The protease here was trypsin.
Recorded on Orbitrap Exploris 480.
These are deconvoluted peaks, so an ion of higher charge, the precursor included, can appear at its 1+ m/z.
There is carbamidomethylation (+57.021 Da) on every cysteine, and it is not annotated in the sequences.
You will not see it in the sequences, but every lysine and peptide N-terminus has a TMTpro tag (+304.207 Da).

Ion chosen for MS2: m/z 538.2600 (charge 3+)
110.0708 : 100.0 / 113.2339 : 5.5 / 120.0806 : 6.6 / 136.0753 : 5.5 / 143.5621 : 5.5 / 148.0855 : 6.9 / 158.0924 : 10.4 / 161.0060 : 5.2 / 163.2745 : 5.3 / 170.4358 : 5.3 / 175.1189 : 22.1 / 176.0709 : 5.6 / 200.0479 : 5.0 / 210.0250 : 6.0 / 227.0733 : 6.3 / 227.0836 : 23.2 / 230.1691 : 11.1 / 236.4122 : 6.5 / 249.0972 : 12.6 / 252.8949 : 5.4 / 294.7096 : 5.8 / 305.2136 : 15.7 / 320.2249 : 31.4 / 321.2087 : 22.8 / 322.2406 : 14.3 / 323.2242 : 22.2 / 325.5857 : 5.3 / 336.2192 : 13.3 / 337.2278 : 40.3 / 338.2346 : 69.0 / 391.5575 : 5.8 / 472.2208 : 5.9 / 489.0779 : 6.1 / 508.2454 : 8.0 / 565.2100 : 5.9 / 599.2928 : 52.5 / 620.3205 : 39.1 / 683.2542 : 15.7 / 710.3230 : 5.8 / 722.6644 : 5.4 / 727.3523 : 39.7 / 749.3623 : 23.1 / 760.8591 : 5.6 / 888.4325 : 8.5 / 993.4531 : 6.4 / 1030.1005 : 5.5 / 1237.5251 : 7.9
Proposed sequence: AEDEHQNYFR
Match probability: 0.99
Alternatives: n/a
PTMs: only the fixed ones
Chemical formula: C64[13C]7H102N18[15N]2O23
Precursor mass error: -1.3 ppm
Explained intensity: 45%
Cleavages seen: 6 of 9
Measured neutral mass: 1611.758 Da
Order not shown by the fragments: E2-D3, N7-F9
Labelled peaks: 175.1189 (y1); 599.2928 (y4); 727.3523 (y5); 993.4531 (y7); 1237.5251 (y9); 620.3205 (b3); 749.3623 (b4); 158.0924 (y1-NH3); 710.3230 (y5-NH3); 110.0708 (imm. H); 120.0806 (imm. F); 136.0753 (imm. Y); 305.2136 (intact tag)